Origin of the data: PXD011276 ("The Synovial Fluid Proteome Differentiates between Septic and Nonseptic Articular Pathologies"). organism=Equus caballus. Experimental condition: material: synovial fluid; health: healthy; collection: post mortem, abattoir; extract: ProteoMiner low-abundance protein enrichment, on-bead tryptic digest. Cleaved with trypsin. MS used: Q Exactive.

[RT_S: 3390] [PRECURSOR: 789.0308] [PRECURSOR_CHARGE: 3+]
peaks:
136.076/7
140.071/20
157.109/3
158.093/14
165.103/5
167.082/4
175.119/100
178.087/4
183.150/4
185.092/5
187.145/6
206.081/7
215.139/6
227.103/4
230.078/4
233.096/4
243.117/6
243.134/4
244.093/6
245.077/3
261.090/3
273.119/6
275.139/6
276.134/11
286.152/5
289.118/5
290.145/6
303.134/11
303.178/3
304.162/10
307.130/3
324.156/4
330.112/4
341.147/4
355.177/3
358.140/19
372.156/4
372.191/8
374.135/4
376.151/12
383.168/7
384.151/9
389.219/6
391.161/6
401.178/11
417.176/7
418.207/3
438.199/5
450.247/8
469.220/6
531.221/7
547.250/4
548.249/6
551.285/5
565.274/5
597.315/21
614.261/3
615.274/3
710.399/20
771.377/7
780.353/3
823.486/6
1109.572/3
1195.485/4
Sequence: EMSPPENINDEGNDIIFFQR
Assignment confidence: probable, 90%
Next best: none
Mods: none
Calculated monoisotopic mass: 2364.0692 Da
Mass error: +0.6 ppm
Share of listed intensity explained: 41%
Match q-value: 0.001
Neutral mass: 2364.071 Da
Order not fixed by the main ion series: E1-M2, S3-E11, G12-D14
Assigned peaks: 157.109 y(1)-H2O, 158.093 y(1)-NH3, 175.119 y(1), 233.096 a(2), 261.090 b(2), 286.152 y(2)-NH3, 303.178 y(2), 324.156 internal-PPE, 330.112 b(3)-H2O, 341.147 internal-PEN, 438.199 internal-PPEN, 450.247 y(3), 551.285 internal-PPENI, 597.315 y(4), 710.399 y(5), 823.486 y(6), 1109.572 y(9)